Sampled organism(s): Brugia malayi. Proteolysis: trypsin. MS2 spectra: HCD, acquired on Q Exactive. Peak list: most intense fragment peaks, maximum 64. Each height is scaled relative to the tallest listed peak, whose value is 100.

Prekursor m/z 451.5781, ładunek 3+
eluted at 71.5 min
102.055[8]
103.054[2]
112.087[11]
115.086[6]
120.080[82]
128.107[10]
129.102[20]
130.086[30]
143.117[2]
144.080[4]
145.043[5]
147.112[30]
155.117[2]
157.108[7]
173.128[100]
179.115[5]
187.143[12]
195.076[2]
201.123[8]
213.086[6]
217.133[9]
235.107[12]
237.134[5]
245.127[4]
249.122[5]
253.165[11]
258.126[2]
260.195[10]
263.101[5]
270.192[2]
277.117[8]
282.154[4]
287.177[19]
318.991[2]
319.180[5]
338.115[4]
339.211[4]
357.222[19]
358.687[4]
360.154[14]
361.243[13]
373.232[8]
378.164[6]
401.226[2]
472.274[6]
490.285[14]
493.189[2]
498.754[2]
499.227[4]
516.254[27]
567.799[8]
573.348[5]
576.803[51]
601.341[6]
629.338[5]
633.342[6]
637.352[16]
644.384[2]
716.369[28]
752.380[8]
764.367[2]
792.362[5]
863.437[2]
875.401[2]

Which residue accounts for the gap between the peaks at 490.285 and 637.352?
It works out to 147.067, which fits phenylalanine (F) (residue mass 147.068).

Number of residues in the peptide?
Number of residues: 11.

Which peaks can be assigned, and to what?
y1+ +K at 147.112; y2+ +I at 260.195; y3+ +T at 361.243; y4+ +E at 490.285; y5+ +F at 637.352; y5++ at 319.180; y6+ +D at 752.380; y8++ +PF at 498.754; y9++ +R at 576.803; y10++ +I at 633.342; b2+ +SI at 201.123; b3+ +R at 357.222; b3++ at 179.115; b5+ +PF at 601.341; b6+ +D at 716.369; b6++ at 358.687; b7+ +F at 863.437; y1-H2O+ at 129.102; y1-NH3+ at 130.086; y4-H2O+ at 472.274; y4-NH3++ at 237.134; y9-H2O++ at 567.799; b3-H2O+ at 339.211; a2+ at 173.128; a5+ at 573.348; internal PF-CO at 217.133; internal FD-CO at 235.107; internal PF at 245.127; internal FE-CO at 249.122; internal FD at 263.101; internal IR at 270.192; internal FE at 277.117; internal PFD at 360.154; internal FET at 378.164; internal RPF at 401.226; internal DFET at 493.189; internal RPFD at 516.254; immonium E at 102.055; immonium R-NH3 at 112.087; immonium F at 120.080

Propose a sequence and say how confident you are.
SIRPFDFETIK
Confidence: almost certain

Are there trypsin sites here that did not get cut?
Zero.

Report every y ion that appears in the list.
y1, y2, y3, y4, y5, y6, y8, y9 and y10.